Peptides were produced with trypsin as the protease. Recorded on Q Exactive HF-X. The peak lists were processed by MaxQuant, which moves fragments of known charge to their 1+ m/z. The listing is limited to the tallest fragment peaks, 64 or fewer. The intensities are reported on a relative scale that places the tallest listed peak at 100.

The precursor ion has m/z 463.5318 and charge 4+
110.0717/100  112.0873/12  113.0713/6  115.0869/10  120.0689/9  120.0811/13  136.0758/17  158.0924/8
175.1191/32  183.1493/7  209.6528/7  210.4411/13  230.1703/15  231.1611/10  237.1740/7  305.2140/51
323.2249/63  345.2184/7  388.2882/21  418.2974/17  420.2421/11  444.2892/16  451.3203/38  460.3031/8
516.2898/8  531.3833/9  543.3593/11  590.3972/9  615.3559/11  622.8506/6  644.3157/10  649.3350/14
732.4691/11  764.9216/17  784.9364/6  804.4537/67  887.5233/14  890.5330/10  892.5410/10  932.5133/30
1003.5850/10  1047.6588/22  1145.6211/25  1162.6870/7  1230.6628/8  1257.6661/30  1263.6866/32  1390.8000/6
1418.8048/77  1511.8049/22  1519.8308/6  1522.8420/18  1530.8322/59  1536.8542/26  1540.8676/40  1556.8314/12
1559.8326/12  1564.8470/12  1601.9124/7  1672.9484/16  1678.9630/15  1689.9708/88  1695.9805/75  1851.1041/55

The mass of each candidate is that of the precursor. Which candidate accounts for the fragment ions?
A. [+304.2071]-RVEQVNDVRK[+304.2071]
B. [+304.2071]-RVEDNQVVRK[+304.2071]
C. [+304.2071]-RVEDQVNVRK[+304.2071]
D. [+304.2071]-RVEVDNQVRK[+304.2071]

C, sequence [+304.2071]-RVEDQVNVRK[+304.2071]. Matched b and y ions per candidate: 7 for A, 9 for B, 12 for C and 7 for D.

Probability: 99%
Ion assignments: y1 = 451.32 | y5++ = 460.30 | y6 = 1047.66 | y7 = 1162.69 | y9 = 1390.80 | b1++ = 231.16 | b3++ = 345.22 | b4 = 804.45 | b5 = 932.51 | b6++ = 516.29 | b7 = 1145.62 | b8++ = 622.85 | y2-NH3 = 590.40 | b2-NH3 = 543.36 | p = 1851.10 | immonium R-NH3 = 112.09 | intact tag = 305.21